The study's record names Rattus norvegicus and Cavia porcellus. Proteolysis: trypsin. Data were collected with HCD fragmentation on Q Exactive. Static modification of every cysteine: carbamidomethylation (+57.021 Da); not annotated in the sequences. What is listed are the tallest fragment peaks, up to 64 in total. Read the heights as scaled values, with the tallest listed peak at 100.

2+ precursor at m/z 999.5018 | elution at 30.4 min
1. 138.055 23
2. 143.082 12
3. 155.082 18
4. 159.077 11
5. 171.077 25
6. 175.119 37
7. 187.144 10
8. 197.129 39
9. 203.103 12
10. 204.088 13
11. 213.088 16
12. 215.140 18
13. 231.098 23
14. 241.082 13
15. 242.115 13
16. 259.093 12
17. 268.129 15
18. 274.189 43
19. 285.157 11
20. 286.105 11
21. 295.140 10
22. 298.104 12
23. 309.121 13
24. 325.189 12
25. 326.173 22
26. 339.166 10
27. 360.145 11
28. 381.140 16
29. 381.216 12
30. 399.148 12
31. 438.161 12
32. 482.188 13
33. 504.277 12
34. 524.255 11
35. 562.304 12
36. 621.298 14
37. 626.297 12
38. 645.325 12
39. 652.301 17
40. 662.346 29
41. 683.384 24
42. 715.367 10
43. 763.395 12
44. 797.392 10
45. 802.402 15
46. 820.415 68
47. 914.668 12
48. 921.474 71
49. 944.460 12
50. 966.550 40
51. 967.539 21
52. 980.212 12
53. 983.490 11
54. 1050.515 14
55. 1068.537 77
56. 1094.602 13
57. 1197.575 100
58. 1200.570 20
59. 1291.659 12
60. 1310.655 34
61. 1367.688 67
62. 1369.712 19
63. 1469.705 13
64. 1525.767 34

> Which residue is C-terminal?
R (arginine).

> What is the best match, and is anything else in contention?
ITEEGTGLEFTGTGTTEVR, 0.99

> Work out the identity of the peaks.
1197.575 -> y11, 1068.537 -> y10, 921.474 -> y9, 820.415 -> y8, 1367.688 -> y13, 274.189 -> y2, 197.129 -> b2-H2O, 175.119 -> y1, 1310.655 -> y12, 1525.767 -> y15, 662.346 -> y6, 231.098 -> int TE, 326.173 -> b3-H2O, 215.140 -> b2, 213.088 -> int TE-H2O, 802.402 -> y8-H2O, 1050.515 -> y10-H2O, 241.082 -> int EE-H2O, 763.395 -> y7, 259.093 -> int EE, 504.277 -> y4, 203.103 -> int TT, 645.325 -> y6-NH3, 159.077 -> int GT, 187.144 -> a2